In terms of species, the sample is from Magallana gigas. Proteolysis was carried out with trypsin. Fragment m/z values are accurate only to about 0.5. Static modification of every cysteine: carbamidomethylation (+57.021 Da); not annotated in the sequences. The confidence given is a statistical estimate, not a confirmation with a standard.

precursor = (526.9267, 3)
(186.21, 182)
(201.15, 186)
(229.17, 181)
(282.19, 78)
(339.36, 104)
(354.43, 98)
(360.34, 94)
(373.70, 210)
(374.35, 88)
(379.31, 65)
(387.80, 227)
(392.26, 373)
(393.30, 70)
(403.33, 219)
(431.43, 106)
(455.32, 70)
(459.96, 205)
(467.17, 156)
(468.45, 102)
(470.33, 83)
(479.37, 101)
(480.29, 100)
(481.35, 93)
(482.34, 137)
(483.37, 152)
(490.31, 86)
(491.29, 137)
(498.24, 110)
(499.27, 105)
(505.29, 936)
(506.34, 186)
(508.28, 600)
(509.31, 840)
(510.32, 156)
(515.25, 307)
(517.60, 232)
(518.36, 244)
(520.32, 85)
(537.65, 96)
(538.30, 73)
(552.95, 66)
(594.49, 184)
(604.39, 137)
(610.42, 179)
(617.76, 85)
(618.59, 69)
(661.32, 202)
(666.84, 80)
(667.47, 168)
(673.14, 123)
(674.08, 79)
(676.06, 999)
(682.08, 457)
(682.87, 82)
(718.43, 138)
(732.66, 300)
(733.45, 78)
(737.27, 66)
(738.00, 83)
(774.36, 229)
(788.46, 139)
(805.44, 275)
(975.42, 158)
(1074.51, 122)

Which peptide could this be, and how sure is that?
DLMDWISNVLMNK
Confidence in the match: 0.99

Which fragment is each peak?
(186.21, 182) [none]
(201.15, 186) [a2]
(229.17, 181) [b2]
(282.19, 78) [none]
(339.36, 104) [none]
(354.43, 98) [none]
(360.34, 94) [none]
(373.70, 210) [none]
(374.35, 88) [none]
(379.31, 65) [none]
(387.80, 227) [b6^2]
(392.26, 373) [y3]
(393.30, 70) [y3+i]
(403.33, 219) [y7^2]
(431.43, 106) [b7^2]
(455.32, 70) [none]
(459.96, 205) [y8^2]
(467.17, 156) [none]
(468.45, 102) [none]
(470.33, 83) [none]
(479.37, 101) [b8-H2O^2]
(480.29, 100) [none]
(481.35, 93) [none]
(482.34, 137) [none]
(483.37, 152) [none]
(490.31, 86) [none]
(491.29, 137) [none]
(498.24, 110) [none]
(499.27, 105) [none]
(505.29, 936) [y4]
(506.34, 186) [y4+i]
(508.28, 600) [none]
(509.31, 840) [none]
(510.32, 156) [none]
(515.25, 307) [none]
(517.60, 232) [none]
(518.36, 244) [none]
(520.32, 85) [none]
(537.65, 96) [none]
(538.30, 73) [none]
(552.95, 66) [y9^2]
(594.49, 184) [b10^2]
(604.39, 137) [y5]
(610.42, 179) [y10^2]
(617.76, 85) [none]
(618.59, 69) [none]
(661.32, 202) [b5]
(666.84, 80) [y11-H2O^2]
(667.47, 168) [none]
(673.14, 123) [none]
(674.08, 79) [none]
(676.06, 999) [y11^2]
(682.08, 457) [none]
(682.87, 82) [none]
(718.43, 138) [y6]
(732.66, 300) [y12^2]
(733.45, 78) [none]
(737.27, 66) [none]
(738.00, 83) [none]
(774.36, 229) [b6]
(788.46, 139) [y7-NH3]
(805.44, 275) [y7]
(975.42, 158) [b8]
(1074.51, 122) [b9]

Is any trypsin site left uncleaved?
Missed sites: 0.

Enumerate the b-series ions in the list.
b2, b5, b6, b7, b8, b9 and b10.